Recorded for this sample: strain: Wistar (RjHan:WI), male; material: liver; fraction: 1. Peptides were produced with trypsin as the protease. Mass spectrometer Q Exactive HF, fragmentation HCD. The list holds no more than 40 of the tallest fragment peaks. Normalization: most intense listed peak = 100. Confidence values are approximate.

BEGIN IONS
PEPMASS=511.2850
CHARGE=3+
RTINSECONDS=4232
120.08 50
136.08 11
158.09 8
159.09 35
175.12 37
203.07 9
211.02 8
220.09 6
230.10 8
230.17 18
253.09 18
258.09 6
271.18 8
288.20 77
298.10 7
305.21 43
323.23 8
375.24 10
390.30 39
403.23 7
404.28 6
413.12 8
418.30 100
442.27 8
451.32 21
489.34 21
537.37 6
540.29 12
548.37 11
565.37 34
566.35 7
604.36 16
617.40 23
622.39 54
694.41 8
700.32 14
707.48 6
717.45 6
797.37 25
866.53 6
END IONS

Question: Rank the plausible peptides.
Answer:
#1 (+304.21)-LFGIPC(+57.02)HDLR (confidence 99%)

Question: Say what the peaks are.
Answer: imm(F) = 120.08, y1-NH3 = 158.09, y1 = 175.12, int(PC(+57.02)-CO) = 230.10, int(HD) = 253.09, int(PC(+57.02)) = 258.09, y2-NH3 = 271.18, y2 = 288.20, int(C(+57.02)H) = 298.10, cleaved tag = 305.21, a1 = 390.30, y3 = 403.23, int(C(+57.02)HD) = 413.12, b1 = 418.30, a2 = 537.37, y4 = 540.29, b2 = 565.37, b3 = 622.39, y5 = 700.32, y6 = 797.37

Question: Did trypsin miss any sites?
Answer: No missed sites.

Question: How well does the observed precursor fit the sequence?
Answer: Expected m/z 511.2840; deviation +2.0 ppm.

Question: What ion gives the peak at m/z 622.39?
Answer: m/z 622.39 is labelled b3, which refers to the first 3 residues (LFG), charge 1+.